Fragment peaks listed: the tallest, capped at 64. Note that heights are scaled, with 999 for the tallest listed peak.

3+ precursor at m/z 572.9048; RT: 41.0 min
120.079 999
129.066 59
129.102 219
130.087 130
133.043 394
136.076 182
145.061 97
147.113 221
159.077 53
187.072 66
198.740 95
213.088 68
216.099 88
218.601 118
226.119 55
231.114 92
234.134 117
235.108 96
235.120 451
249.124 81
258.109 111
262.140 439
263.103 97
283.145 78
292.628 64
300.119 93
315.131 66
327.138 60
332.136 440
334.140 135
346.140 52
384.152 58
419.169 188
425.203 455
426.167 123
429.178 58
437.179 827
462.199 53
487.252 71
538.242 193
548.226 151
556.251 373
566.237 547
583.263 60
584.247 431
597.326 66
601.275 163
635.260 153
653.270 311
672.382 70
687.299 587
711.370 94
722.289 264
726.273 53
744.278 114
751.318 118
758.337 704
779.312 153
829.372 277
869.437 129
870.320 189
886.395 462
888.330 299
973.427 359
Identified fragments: imm. F 120.079, b4 437.179, y6 758.337, y5 687.299, b5-H2O 566.237, y8 886.395, y3 425.203, b2 235.120, b3-H2O 332.136, y2 262.140, b5 584.247, imm. C(cam) 133.043, a5 556.251, y9 973.427, b8 888.330, y7 829.372, y1 147.113, y1-H2O 129.102, b8-H2O 870.320, b4-H2O 419.169, imm. Y 136.076, int(ADF) 334.140, y1-NH3 130.087, int(DFY) 426.167, b6 744.278, int(AAD) 258.109, int(SG) 145.061, int(DF) 263.103, int(SF) 235.108, int(PDS) 300.119, int(SGA) 216.099, int(PD) 213.088, int(GAAD) 315.131, int(AD) 187.072, b5 2+ 292.628, int(GA) 129.066, int(AD-CO) 159.077, b6-H2O 726.273
Candidates, best first:
  HPDSFC[Carbamidomethyl]SGAADFYDK (0.99)
Modifications: carbamidomethylation on C6; Chemical formula: C75H101N19O26S; Bonds covered: 11 of 14; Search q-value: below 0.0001; Precursor neutral mass: 1715.693 Da; Residues the ladder does not order: H1-P2, D3-S4, D11-F12

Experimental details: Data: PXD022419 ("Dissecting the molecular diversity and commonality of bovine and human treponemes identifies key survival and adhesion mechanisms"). Sample details: organism: Treponema phagedenis; material: cell pellet. The digesting enzyme was trypsin. The peptides were measured on Q Exactive.